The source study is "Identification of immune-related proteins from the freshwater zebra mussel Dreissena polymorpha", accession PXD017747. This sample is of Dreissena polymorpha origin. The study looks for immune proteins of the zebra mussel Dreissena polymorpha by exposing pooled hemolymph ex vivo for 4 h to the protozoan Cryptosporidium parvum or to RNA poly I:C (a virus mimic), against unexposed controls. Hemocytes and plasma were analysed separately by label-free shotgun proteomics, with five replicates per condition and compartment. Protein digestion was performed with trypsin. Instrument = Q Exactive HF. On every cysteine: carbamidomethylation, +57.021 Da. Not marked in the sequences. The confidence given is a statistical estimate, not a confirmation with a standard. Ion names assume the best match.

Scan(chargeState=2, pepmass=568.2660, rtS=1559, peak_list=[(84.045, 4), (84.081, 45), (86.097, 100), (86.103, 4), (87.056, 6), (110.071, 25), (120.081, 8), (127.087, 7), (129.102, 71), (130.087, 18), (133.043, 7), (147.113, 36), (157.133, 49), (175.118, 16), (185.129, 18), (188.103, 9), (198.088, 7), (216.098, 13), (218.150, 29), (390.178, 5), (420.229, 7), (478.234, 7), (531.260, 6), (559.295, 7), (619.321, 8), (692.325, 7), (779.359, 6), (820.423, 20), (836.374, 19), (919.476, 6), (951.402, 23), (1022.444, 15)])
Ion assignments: 147.11 y1 | 420.23 y3 | 619.32 y5 | 779.36 y6 | 390.18 y6^2 | 836.37 y7 | 951.40 y8 | 1022.44 y9 | 185.13 b2 | 129.10 y1-18 | 130.09 y1-17 | 531.26 y4-17 | 157.13 a2 | 84.05 immonium Q-17 | 84.08 immonium K-17 | 86.10 immonium L/I | 133.04 immonium C(cam)
Match: LADGCAQCLK
Conf.: 99%
Other contenders: -
Mods: only the fixed ones
Elemental formula: C45H78N14O16S2
Theoretical neutral mass: 1134.5162 Da
Intensity explained: 72%
Residues the ladder does not order: A6-Q7, C8-L9